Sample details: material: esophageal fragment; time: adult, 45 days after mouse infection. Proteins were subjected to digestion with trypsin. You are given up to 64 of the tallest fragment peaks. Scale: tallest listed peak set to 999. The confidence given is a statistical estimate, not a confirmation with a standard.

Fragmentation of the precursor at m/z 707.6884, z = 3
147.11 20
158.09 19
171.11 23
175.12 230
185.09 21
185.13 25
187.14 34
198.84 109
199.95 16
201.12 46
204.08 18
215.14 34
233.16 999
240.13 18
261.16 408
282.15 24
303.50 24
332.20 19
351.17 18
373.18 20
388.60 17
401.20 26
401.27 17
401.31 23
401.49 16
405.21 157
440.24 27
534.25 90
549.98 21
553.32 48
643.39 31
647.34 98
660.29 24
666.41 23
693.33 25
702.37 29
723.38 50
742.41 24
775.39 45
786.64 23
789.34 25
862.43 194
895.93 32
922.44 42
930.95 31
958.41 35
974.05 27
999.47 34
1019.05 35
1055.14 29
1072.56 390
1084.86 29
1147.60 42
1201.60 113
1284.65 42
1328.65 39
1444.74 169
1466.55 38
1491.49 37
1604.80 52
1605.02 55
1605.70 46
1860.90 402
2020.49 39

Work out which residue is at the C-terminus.
Arginine, R.

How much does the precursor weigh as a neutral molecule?
That works out to 2120.043 Da: (m/z − 1.00728) × 3.

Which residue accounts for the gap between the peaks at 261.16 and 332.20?
The step is 71.04; alanine (A) has residue mass 71.04 and matches it.

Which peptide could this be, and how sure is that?
FLATEDSREPLSQLETER, 99%

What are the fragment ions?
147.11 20 ?
158.09 19 y1-NH3
171.11 23 ?
175.12 230 y1
185.09 21 ?
185.13 25 internal LA
187.14 34 ?
198.84 109 ?
199.95 16 ?
201.12 46 internal LS
204.08 18 ?
215.14 34 ?
233.16 999 a2
240.13 18 ?
261.16 408 b2
282.15 24 ?
303.50 24 ?
332.20 19 b3
351.17 18 ?
373.18 20 ?
388.60 17 ?
401.20 26 ?
401.27 17 ?
401.31 23 ?
401.49 16 ?
405.21 157 y3
440.24 27 ?
534.25 90 y4
549.98 21 ?
553.32 48 ?
643.39 31 ?
647.34 98 y5
660.29 24 ?
666.41 23 ?
693.33 25 ?
702.37 29 ?
723.38 50 ?
742.41 24 ?
775.39 45 y6
786.64 23 ?
789.34 25 ?
862.43 194 y7
895.93 32 ?
922.44 42 y16-NH3++
930.95 31 y16++
958.41 35 ?
974.05 27 ?
999.47 34 ?
1019.05 35 ?
1055.14 29 ?
1072.56 390 y9
1084.86 29 ?
1147.60 42 ?
1201.60 113 y10
1284.65 42 ?
1328.65 39 b12-H2O
1444.74 169 y12
1466.55 38 ?
1491.49 37 ?
1604.80 52 ?
1605.02 55 ?
1605.70 46 ?
1860.90 402 y16
2020.49 39 ?

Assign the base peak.
m/z 233.16 = a2; the first 2 residues (FL), charge 1+, minus CO.

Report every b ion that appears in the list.
b2 and b3.